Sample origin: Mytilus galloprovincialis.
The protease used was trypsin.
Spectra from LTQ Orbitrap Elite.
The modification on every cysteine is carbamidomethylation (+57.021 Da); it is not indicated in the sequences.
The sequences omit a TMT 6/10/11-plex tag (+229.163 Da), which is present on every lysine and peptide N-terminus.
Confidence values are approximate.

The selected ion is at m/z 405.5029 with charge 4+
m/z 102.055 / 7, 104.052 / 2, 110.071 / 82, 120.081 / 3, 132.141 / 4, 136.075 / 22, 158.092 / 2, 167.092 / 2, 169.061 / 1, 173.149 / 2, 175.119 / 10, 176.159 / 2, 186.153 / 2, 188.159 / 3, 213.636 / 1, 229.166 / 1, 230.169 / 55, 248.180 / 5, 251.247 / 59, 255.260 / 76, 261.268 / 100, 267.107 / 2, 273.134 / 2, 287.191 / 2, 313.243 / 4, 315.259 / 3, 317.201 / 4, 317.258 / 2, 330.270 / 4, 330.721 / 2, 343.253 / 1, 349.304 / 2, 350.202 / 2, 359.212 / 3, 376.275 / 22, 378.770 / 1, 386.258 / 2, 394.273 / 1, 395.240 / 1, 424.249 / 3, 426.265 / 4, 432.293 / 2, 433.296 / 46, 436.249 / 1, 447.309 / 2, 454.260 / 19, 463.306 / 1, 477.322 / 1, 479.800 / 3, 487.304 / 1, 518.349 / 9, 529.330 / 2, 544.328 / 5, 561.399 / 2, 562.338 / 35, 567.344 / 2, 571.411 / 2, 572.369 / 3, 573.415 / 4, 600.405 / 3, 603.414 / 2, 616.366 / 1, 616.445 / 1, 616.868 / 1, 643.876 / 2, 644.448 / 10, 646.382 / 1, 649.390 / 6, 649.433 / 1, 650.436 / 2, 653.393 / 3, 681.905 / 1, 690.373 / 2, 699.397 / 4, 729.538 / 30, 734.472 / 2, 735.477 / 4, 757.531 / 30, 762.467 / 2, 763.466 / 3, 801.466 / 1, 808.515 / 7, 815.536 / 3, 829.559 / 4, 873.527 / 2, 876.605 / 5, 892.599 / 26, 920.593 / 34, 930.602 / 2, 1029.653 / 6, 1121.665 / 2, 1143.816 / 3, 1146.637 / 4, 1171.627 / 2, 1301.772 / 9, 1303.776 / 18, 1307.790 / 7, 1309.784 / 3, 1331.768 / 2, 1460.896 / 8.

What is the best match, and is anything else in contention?
KGIYHEGK
Confidence: 0.99

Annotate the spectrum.
immonium E at 102.055 | immonium H at 110.071 | immonium Y at 136.075 | intact tag at 230.169 | y(4)(2+) at 350.202 | y(1) at 376.275 | y(2) at 433.296 | b(5)(2+) at 529.330 | y(3)-18 at 544.328 | y(3) at 562.338 | b(2) at 644.448 | y(4) at 699.397 | a(3) at 729.538 | b(3) at 757.531 | a(4) at 892.599 | b(4) at 920.593

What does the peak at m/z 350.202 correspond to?
m/z 350.202 corresponds to y(4)(2+), i.e. the last 4 residues (HEGK), charge 2+.

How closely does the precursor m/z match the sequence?
Theoretical m/z = 405.5026, thus error = +0.9 ppm.

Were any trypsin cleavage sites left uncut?
1 missed, following K1.

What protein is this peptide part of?
protein-glutamine gamma-glutamyltransferase (MGAL_10B019005, A0A8B6HHP6), residues 546 to 553.